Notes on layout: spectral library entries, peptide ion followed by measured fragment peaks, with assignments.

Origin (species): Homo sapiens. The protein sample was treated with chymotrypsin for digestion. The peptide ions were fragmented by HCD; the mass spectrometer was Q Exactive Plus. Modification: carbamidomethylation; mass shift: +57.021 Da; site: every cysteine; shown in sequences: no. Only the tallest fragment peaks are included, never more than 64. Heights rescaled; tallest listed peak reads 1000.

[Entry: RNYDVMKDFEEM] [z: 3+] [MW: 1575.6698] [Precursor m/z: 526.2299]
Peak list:
- 102.055   316 <E immonium>
- 104.053   546 <M immonium>
- 110.072   745
- 120.081   837 <F immonium>
- 129.102   701
- 130.065   89
- 133.032   432
- 136.076   239 <Y immonium>
- 141.102   127
- 150.058   1000 <y1+>
- 156.077   83
- 159.091   95
- 165.054   68
- 166.086   264
- 167.081   133
- 171.112   72
- 173.128   69
- 182.081   118
- 183.112   84
- 188.070   67
- 195.113   123
- 199.107   70
- 212.139   70
- 213.087   172
- 228.134   146
- 230.150   66
- 234.124   497
- 235.108   264 <int DF-CO>
- 261.091   294 <y2-H2O+>
- 262.119   454
- 263.103   133 <int DF>
- 265.154   117
- 271.151   69 <b2+>
- 277.118   84 <int FE>
- 302.150   89
- 343.178   73
- 361.188   446
- 434.215   108 <b3+>
- 502.733   131 <b8-H2O++>
- 511.740   173 <b8++>
- 520.244   80
- 549.241   838 <b4+>
- 553.741   87
- 556.304   83
- 568.777   165
- 571.270   75
- 585.275   110 <b9++>
- 595.980   122
- 596.312   166
- 636.307   80
- 648.311   437 <b5+>
- 649.306   119
- 649.798   70 <b10++>
- 652.360   67
- 660.866   72
- 717.896   101
- 723.343   100
- 751.352   133 <a6+>
- 779.350   604 <b6+>
- 796.377   249
- 893.471   109
- 907.439   115 <b7+>
- 1022.469   87 <b8+>
- 1133.506   104
Reliability: 99%

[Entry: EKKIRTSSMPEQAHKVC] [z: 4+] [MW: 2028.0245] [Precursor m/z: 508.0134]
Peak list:
- 101.071   151 <Q immonium>
- 102.055   91 <a1+>
- 104.053   93 <M immonium>
- 110.072   166 <H immonium>
- 129.102   649
- 133.043   87 <C(cam) immonium>
- 162.021   93
- 179.048   406 <y1+>
- 199.108   63 <int PE-CO>
- 222.123   54
- 227.102   120 <int PE>
- 240.134   191 <b2-H2O+>
- 266.161   123 <int HK>
- 272.139   213 <y4++>
- 278.116   67 <y2+>
- 307.656   115 <y5++>
- 337.199   55 <int AHK>
- 355.163   68 <int PEQ>
- 362.680   78
- 363.175   133 <y6-NH3++>
- 365.228   59 <int HKV>
- 406.211   182 <y3+>
- 436.265   92 <int AHKV>
- 456.765   135 <b8-H2O++>
- 475.272   63
- 475.762   64
- 484.288   183
- 484.733   168 <y8++>
- 492.255   50
- 493.297   51
- 494.752   62
- 495.001   93
- 499.010   118
- 499.256   338
- 499.506   214
- 502.290   63
- 503.022   79
- 503.275   81
- 503.510   1000 <precursor-H2O++++>
- 503.761   879 <precursor-NH3++++>
- 513.280   83
- 522.286   525 <b9-H2O++>
- 531.291   129 <b9++>
- 543.270   314 <y4+>
- 547.299   50
- 548.605   113 <y14+++>
- 570.813   94 <b10-H2O++>
- 578.641   72
- 579.811   51
- 591.303   257 <y15+++>
- 606.352   68
- 610.311   66
- 611.665   77
- 614.308   207 <y5+>
- 621.334   55
- 635.334   257 <b11-H2O++>
- 643.848   71
- 644.342   118 <b11++>
- 676.352   49
- 699.359   65 <b12-H2O++>
- 725.340   88 <y6-NH3+>
- 742.366   69 <y6+>
- 804.443   88
- 1043.565   119 <b9-H2O+>
Reliability: 99%

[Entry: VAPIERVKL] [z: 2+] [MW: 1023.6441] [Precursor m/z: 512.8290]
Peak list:
- 102.055   10 <E immonium>
- 104.053   33
- 110.071   48
- 120.081   131
- 129.102   92
- 132.102   29 <y1+>
- 136.076   23
- 141.102   28 <int AP-CO>
- 143.118   204 <a2+>
- 152.082   12
- 156.077   12
- 160.042   13
- 166.086   93
- 167.092   14
- 169.097   26 <int AP>
- 171.113   133 <b2+>
- 182.081   16
- 183.149   182 <int PI-CO>
- 187.144   28
- 199.108   15
- 211.144   58 <int PI>
- 215.139   12
- 227.102   22
- 260.196   29 <y2+>
- 263.140   19
- 325.689   18
- 340.188   13 <int PIE>
- 362.229   229
- 371.234   84
- 375.235   14
- 379.251   10 <y6++>
- 383.696   13
- 397.748   15
- 404.773   10
- 406.754   11
- 418.771   38 <y7-H2O++>
- 419.264   43 <y7-NH3++>
- 427.776   1000 <y7++>
- 438.214   12
- 438.716   48
- 457.213   31
- 463.294   119 <y8++>
- 475.736   13
- 485.727   11
- 496.286   23 <int PIER>
- 507.736   25
- 515.365   33 <y4+>
- 564.345   12
- 588.786   13
- 595.357   29 <int PIERV>
- 606.787   17
- 620.784   31
- 626.398   47 <y5-H2O+>
- 644.408   223 <y5+>
- 672.411   11
- 701.411   12
- 723.451   55 <int PIERVK>
- 741.463   37
- 757.491   155 <y6+>
- 766.384   16
- 854.544   371 <y7+>
- 925.586   21 <y8+>
- 926.575   14
Reliability: 99%